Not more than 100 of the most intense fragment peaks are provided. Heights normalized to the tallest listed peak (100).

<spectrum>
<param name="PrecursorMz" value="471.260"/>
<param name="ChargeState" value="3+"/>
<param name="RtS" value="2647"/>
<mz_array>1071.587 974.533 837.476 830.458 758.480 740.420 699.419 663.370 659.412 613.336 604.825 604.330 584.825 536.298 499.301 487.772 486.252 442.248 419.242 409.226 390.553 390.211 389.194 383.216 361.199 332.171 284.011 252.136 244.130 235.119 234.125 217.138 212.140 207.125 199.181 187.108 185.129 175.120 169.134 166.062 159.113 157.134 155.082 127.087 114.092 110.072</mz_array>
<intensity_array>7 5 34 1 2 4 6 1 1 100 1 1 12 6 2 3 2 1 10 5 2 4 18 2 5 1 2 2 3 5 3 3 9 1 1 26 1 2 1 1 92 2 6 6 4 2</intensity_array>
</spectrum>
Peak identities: y1 +R 175.12 | y3 +HA 383.22 | y6 +PFL 740.42 | y7 +P 837.48 | y7^2 419.24 | y8 +H 974.53 | y8^2 487.77 | y9 +P 1071.59 | y9^2 536.30 | y10^2 +P 584.83 | y11^2 +G 613.34 | y11^3 409.23 | y12^3 +V 442.25 | b2 +SV 187.11 | b3 +G 244.13 | y11-NH3^2 604.83 | a2 159.11 | GP-CO internal 127.09 | GP internal 155.08 | PH-CO internal 207.13 | PH internal 235.12 | GPP internal 252.14 | PPH internal 332.17 | GPPH internal 389.19 | Imm-H 110.07
Leading candidate: SVGPPHPPFLHAR (99%)
Mods: none
Elemental formula: C66H98N20O15
Theoretical neutral mass: 1410.7521 Da
Species: Homo sapiens
Neutral mass: 1410.758 Da
Stretches of unproven order: P8-L10, H11-A12

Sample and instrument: The biological source of the sample is Homo sapiens. Fragmentation used: HCD.